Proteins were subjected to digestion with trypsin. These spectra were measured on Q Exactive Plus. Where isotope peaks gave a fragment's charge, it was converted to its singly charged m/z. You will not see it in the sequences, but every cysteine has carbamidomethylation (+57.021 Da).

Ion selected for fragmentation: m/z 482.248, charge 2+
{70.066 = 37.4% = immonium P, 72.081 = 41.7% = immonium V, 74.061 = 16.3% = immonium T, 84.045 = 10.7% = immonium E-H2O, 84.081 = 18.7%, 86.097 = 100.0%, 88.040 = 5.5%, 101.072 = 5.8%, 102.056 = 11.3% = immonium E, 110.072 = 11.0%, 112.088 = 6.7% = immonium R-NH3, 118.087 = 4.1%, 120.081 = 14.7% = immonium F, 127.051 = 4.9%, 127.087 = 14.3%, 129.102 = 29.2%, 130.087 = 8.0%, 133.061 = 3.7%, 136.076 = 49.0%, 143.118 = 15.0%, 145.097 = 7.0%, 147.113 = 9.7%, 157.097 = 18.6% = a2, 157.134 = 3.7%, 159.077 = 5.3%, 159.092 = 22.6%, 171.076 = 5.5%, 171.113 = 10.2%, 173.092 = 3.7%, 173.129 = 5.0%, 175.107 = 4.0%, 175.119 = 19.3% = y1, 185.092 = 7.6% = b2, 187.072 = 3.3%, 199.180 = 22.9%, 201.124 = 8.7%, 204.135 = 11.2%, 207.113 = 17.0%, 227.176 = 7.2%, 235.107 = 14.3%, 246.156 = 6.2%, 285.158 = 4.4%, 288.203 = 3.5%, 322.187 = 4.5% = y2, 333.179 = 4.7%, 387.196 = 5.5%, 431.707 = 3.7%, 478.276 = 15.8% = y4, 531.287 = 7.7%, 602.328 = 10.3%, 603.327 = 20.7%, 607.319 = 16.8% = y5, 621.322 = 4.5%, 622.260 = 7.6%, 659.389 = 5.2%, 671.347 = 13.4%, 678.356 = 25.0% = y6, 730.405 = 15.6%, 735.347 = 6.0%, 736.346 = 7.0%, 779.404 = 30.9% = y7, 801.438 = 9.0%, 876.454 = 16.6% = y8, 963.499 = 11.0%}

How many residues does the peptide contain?
The peptide has 9 residues.

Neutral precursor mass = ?
The calculation (m/z − 1.00728) × 2 returns 962.481 Da.

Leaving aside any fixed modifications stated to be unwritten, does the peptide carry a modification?
No, nothing to report.

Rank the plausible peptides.
SPTAEGVFR
Probability: 0.99

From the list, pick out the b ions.
b2.